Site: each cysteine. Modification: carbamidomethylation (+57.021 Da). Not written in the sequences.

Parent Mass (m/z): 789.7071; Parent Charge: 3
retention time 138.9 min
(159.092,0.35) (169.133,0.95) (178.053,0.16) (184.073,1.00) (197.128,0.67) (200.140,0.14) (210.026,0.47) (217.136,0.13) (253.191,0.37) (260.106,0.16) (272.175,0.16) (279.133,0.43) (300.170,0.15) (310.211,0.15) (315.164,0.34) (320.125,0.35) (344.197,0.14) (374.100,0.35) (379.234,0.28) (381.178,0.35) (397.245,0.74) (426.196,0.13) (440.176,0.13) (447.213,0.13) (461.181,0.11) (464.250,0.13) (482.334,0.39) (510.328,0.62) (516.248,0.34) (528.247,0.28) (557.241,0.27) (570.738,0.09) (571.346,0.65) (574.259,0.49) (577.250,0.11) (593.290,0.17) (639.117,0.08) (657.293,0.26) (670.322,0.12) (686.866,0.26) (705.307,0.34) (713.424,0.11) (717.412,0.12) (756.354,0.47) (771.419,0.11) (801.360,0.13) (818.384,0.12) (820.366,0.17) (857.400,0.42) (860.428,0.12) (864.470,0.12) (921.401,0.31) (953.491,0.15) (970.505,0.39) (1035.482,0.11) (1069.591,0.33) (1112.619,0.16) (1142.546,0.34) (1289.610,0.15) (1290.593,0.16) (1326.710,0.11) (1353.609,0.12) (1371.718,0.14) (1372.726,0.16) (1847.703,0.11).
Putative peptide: MQSNIMIPVFGDLTYEFSM(ox)K
Confidence: 0.99
Mods: oxidation on M19; Formula: C106H163N23O32S3; Monoisotopic mass: 2366.0997 Da; Intensity explained: 25%; Backbone bonds with an ion: 11 of 19; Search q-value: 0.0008; Source protein: Apolipoprotein B-100 (LOC106571178, A0A1S3M854); Stretches of unproven order: M1-Q2, S3-N4, P8-V9, F10-L13, S18-K20
Identified fragments:
574.259: b5
756.354: y6-CH4SO
857.400: y7-CH4SO
381.178: y3
705.307: b6
921.401: y7
528.247: y4
557.241: b5-NH3
657.293: y5
593.290: y5-CH4SO
820.366: y6
260.106: b2
1289.610: y11-CH4SO
464.250: y4-CH4SO
801.360: b7-NH3
818.384: b7
1353.609: y11
461.181: b4

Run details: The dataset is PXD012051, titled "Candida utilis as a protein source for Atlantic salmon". organism=Salmo salar. Conditions of this sample: material: blood plasma. The peptides come from proteins digested with trypsin. For these measurements the instrument was Q Exactive.